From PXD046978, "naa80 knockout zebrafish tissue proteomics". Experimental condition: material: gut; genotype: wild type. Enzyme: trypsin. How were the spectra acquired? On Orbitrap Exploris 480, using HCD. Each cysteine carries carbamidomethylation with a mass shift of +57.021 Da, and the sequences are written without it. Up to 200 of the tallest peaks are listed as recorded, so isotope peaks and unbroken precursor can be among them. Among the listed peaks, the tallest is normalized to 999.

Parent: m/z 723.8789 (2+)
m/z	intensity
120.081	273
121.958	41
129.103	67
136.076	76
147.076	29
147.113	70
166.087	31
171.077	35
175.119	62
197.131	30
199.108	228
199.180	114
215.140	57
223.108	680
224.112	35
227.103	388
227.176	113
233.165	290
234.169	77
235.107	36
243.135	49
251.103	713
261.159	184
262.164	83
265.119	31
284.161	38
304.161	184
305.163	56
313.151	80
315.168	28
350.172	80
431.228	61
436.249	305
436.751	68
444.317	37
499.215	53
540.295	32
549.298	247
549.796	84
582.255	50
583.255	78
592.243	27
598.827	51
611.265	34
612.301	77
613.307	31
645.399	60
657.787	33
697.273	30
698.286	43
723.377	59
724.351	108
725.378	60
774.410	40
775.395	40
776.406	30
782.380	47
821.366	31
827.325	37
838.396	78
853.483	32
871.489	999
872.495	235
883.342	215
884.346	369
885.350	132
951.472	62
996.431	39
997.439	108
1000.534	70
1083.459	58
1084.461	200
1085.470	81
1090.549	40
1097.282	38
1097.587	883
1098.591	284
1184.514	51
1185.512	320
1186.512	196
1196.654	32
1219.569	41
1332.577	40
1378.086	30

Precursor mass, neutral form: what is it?
Evaluating 2 × (m/z − 1.00728) gives 1445.743 Da.

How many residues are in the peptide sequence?
The peptide has 13 residues.

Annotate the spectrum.
mz,ion
147.113,y1
444.317,y4
645.399,y6
871.489,y8
436.249,y8(2+)
1000.534,y9
1097.587,y10
549.298,y10(2+)
1196.654,y11
598.827,y11(2+)
251.103,b2
350.172,b3
129.103,y1-18
853.483,y8-18
540.295,y10-18(2+)
223.108,a2
197.131,int. VP
199.108,int. PE-28
199.180,int. LL-28
227.103,int. PE
227.176,int. LL
499.215,int. PENSA
612.301,int. PENSAL
136.076,immonium Y
224.112,a2 13C
436.751,y8(2+) 13C
549.796,y10(2+) 13C
613.307,int. PENSAL 13C
872.495,y8 13C
1098.591,y10 13C

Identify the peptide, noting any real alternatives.
SYVPEPENSALLK
Confidence in the match: almost certain

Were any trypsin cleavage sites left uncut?
The peptide contains none.

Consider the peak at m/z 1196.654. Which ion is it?
m/z 1196.654: y11, the last 11 residues (VPEPENSALLK), charge 1+.